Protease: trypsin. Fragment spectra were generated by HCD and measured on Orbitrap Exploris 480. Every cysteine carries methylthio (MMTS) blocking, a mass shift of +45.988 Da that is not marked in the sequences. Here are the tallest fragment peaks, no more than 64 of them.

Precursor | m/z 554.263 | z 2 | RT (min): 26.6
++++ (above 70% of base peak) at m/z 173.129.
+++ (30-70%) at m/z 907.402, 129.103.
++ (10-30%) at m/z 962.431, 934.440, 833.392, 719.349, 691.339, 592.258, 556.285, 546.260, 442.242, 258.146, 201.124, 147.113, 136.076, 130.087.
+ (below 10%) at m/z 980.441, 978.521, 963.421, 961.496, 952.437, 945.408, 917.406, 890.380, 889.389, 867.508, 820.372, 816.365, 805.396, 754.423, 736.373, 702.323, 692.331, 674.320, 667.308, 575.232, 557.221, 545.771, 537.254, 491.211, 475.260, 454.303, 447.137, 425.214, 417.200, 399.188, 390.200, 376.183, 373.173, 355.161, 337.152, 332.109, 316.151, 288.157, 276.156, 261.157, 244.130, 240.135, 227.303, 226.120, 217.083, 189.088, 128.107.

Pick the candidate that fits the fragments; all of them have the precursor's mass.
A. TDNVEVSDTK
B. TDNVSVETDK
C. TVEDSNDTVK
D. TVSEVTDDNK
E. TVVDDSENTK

Option D, TVSEVTDDNK. Counting the matched b and y ions gives 2 for A, 2 for B, 3 for C, 10 for D and 3 for E.

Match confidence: 99%
Peak identities:
173.129  a2
907.402  y8
129.103  y1-H2O
201.124  b2
147.113  y1
592.258  y5
130.087  y1-NH3
217.083  internal SE
261.157  y2
491.211  y4
376.183  y3
820.372  y7
316.151  internal VSE
417.200  b4
889.389  y8-H2O
890.380  y8-NH3
189.088  internal SE-CO
399.188  b4-H2O
244.130  y2-NH3
288.157  b3
575.232  y5-NH3
332.109  internal TDD